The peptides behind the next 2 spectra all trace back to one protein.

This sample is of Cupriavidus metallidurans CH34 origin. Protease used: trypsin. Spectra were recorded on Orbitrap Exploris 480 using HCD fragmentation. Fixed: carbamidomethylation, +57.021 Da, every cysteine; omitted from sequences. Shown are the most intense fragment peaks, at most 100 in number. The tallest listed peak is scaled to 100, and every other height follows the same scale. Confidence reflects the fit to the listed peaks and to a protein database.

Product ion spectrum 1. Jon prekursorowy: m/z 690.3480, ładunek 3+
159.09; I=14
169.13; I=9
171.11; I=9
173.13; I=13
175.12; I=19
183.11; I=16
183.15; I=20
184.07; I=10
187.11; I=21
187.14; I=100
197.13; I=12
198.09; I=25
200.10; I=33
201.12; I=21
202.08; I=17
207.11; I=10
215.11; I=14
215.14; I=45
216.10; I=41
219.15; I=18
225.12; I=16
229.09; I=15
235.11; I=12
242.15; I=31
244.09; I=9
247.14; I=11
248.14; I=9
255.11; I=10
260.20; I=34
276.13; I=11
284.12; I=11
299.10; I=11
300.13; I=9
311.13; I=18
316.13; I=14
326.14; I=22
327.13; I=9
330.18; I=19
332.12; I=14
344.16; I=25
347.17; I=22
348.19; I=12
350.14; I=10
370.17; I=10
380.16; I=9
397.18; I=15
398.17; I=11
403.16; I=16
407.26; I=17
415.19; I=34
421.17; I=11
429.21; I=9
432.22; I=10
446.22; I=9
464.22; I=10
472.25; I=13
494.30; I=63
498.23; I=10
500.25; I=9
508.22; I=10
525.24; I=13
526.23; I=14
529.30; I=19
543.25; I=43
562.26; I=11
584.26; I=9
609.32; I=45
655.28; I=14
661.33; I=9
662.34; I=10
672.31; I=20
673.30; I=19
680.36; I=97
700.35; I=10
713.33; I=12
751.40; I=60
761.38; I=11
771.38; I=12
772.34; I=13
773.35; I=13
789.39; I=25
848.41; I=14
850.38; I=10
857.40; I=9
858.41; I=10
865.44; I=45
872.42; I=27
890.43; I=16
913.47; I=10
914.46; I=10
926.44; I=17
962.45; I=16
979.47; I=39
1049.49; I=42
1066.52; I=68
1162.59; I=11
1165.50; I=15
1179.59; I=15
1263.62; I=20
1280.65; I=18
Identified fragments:
173.13	int VT-CO
183.11	int VT-H2O
184.07	int SN-H2O
187.14	int TL-CO
197.13	int TL-H2O
198.09	b3-H2O
200.10	int QA
201.12	int VT
202.08	int SN
207.11	int SF-CO
215.14	int TL
216.10	b3
219.15	int FV-CO
229.09	int NN
235.11	int SF
247.14	int FV
248.14	int QF-CO
260.20	y2
276.13	int QF
300.13	int NNA
316.13	int SNN
326.14	b4-H2O
327.13	b4-NH3
330.18	int FVT-H2O
332.12	int DSF-H2O
344.16	b4
347.17	int AQF
348.19	int FVT
350.14	int DSF
397.18	b5-H2O
398.17	b5-NH3
407.26	y3
415.19	b5
421.17	int ADSF
494.30	y4
525.24	b6-H2O
526.23	b6-NH3
543.25	b6
609.32	y5
672.31	b7-H2O
673.30	b7-NH3
680.36	y6
751.40	y7
771.38	b8-H2O
789.39	b8
848.41	y8-NH3
865.44	y8
872.42	b9-H2O
890.43	b9
962.45	y9-NH3
1049.49	y10-NH3
1066.52	y10
1179.59	y11
1263.62	y12-NH3
1280.65	y12
Sequence: AGSQAQFVTLSNNAADSFIK, 99%

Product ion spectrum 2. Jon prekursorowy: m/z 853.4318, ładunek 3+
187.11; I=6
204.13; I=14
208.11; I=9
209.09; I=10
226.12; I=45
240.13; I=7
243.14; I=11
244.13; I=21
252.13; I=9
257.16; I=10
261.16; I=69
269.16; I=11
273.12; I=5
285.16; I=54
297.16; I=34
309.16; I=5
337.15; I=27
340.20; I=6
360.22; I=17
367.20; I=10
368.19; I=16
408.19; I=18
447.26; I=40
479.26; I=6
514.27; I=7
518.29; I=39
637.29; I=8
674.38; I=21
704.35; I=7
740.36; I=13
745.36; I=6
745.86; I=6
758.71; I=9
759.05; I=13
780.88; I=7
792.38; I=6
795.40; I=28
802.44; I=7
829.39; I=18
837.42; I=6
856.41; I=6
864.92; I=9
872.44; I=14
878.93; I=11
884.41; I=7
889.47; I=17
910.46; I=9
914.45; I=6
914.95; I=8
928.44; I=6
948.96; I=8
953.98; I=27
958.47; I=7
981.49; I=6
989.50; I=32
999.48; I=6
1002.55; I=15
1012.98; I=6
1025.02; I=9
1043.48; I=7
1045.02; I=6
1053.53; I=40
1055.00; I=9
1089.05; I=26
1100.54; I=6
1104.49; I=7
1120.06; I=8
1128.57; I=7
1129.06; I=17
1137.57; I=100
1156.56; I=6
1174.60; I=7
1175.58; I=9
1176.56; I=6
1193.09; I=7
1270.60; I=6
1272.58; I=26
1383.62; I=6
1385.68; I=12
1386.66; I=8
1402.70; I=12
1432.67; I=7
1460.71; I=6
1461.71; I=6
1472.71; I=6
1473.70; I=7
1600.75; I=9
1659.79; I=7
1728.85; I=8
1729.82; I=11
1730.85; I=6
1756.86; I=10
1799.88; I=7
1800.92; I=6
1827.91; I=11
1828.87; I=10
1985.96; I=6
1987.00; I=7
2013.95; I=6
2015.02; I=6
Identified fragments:
187.11	int SV
226.12	int QP
243.14	y2-H2O
244.13	y2-NH3
257.16	a3
261.16	y2
273.12	int SQG
285.16	b3
297.16	int QPA
360.22	y3
368.19	int PAGAA
447.26	y4
518.29	y5
674.38	y7
758.71	y23+++
759.05	y23+++ isotope
802.44	y8
872.44	y9-NH3
878.93	b18++
889.47	y9
910.46	y17++
953.98	y18++
989.50	y19++
1002.55	y10
1025.02	y20++
1045.02	y21-NH3++
1053.53	y21++
1089.05	y22++
1100.54	y11-NH3
1128.57	y23-H2O++
1129.06	y23-NH3++
1137.57	y23++
1174.60	y12
1193.09	y24-NH3++
1385.68	y14-NH3
1402.70	y14
1728.85	a18
1756.86	b18
Sequence: GVQPAGAASFNRPMGDISQGVASVNK, 99%
Further peaks fit a co-eluting peptide: LKDAGLDYYNHNLDTSPEFYGK [z=3] - y2 204.13, y3 367.20, y4 514.27, y6 740.36, y8 928.44, y11 1270.60

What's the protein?
Branched-chain amino acid ABC transporter, periplasmic component (Rmet_5877, Q1LAU0).

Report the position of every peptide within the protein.
GVQPAGAASFNRPMGDISQGVASVNK (197-222), AGSQAQFVTLSNNAADSFIK (247-266).

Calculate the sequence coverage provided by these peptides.
A total of 46 of 379 residues (12%).